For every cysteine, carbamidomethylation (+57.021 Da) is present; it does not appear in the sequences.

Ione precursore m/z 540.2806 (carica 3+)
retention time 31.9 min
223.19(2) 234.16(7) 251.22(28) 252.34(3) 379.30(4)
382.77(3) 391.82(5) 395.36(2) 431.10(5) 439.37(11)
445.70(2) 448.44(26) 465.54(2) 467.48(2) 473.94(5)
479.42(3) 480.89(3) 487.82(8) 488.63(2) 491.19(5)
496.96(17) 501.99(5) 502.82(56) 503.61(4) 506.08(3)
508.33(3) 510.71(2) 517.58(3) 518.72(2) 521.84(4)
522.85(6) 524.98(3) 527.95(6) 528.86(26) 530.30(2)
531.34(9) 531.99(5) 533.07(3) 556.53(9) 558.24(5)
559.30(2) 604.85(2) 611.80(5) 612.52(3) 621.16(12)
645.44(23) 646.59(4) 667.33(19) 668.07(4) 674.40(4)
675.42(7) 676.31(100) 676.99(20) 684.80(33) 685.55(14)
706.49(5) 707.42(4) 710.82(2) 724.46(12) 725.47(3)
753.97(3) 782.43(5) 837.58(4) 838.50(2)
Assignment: IHQESELHSYLTR(+6.02)
Est. probability: 0.99
Alternative assignments: none
Modifications: a heavy SILAC label on R13
Monoisotopic mass: 1617.8206 Da
Mass error: -0.4 ppm
Backbone bonds with an ion: 8 of 12
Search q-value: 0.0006
Protein match: E3 ubiquitin-protein ligase CHIP (Stub1, Q9WUD1)
Protein positions: 156-168
Species: Mus musculus
Assignments: b2+ 251.22 | b3+ 379.30 | y6++ 391.82 | y7-H2O++ 439.37 | y7++ 448.44 | b8++ 487.82 | y12+++ 502.82 | b4+ 508.33 | b9++ 531.34 | y9++ 556.53 | y4+ 558.24 | y4+ isotope 559.30 | y10++ 621.16 | y5+ 645.44 | y5+ isotope 646.59 | y11-H2O++ or y11-NH3++ 676.31 | y11++ 684.80 | b6+ 724.46 | b6+ isotope 725.47 | y6+ 782.43 | b7+ 837.58 | b7+ isotope 838.50

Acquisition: The sample originates from Mus musculus. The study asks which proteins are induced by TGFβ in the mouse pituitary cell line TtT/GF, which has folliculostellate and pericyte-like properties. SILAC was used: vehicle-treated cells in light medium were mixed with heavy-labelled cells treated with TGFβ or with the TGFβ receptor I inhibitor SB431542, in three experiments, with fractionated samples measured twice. Cleaved with trypsin. For these measurements the instrument was LTQ Orbitrap. Expect fragment mass errors of up to 0.5 m/z.